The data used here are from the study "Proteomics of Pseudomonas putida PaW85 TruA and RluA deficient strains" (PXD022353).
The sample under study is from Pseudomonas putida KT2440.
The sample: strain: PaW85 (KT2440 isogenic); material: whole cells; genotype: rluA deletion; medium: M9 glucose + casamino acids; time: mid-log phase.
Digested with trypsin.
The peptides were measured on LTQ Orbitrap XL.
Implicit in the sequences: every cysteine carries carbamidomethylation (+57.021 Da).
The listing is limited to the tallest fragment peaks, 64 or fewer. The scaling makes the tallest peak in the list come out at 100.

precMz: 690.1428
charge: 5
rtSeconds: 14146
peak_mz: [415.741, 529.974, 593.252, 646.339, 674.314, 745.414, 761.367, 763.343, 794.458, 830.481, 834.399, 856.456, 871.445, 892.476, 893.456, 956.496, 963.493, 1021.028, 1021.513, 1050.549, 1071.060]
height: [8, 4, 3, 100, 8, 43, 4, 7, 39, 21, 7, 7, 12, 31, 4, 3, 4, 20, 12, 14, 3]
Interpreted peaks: 593.25 -> b6 | 646.34 -> y6 | 674.31 -> b7-H2O | 745.41 -> y7 | 834.40 -> b9 | 871.45 -> y18 2+ | 892.48 -> y8 | 956.50 -> y20 2+ | 1021.03 -> y21 2+ | 1050.55 -> y10
Top hit: TTGFDAVAAEGGSAAVEAVGAAHNAGISAFVGEELAK with an M+1 precursor (prob. 75%) / TTGFDAVAAEGGSAAVEAVGAAHDAGISAFVGEELAK (prob. 15%)
More than one sequence is compatible with the scan.
Observed mass: 3445.678 Da (M+1 peak)